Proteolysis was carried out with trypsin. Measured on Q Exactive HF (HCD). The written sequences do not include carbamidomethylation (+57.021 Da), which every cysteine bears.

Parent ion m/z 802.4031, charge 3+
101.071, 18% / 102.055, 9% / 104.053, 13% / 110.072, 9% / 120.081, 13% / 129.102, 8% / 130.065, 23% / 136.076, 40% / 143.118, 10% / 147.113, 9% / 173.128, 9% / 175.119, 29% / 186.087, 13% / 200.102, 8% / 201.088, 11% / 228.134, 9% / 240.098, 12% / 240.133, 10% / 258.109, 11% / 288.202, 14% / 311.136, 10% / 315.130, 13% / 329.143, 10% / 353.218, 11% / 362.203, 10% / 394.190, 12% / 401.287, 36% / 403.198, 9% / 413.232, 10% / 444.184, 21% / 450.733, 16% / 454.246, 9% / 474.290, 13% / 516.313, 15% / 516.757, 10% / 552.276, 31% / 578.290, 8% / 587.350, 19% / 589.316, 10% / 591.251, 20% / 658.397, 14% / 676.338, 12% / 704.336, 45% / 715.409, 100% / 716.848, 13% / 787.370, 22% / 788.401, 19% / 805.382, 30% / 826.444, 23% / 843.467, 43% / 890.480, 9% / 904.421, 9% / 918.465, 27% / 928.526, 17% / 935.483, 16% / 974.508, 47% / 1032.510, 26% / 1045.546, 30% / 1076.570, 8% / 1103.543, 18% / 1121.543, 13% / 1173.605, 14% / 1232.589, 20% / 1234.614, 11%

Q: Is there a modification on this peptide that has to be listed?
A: None to report.

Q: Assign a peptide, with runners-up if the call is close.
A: RGDDFITLNAEQAMQGAADILR
Est. probability: 0.99

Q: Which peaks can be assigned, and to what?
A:
* 101.07 = imm Q
* 102.06 = imm E
* 104.05 = imm M
* 120.08 = imm F
* 175.12 = y1
* 186.09 = internal-NA
* 200.10 = internal-QA
* 201.09 = internal-AE
* 228.13 = internal-LN
* 240.10 = internal-EQ-H2O
* 258.11 = internal-EQ
* 288.20 = y2
* 311.14 = internal-AEQ-H2O
* 315.13 = internal-NAE
* 329.14 = internal-AEQ
* 394.19 = b7-H2O 2+
* 401.29 = y3
* 403.20 = b7 2+
* 413.23 = y8-H2O 2+
* 444.18 = b4
* 450.73 = b8-H2O 2+
* 516.31 = y4
* 516.76 = b9 2+
* 552.28 = b10 2+
* 587.35 = y5
* 591.25 = b5
* 676.34 = a6
* 704.34 = b6
* 715.41 = y7
* 787.37 = b7-H2O
* 805.38 = b7
* 826.44 = y8-NH3
* 843.47 = y8
* 918.47 = b8
* 974.51 = y9
* 1032.51 = b9
* 1045.55 = y10
* 1103.54 = b10
* 1173.61 = y11
* 1232.59 = b11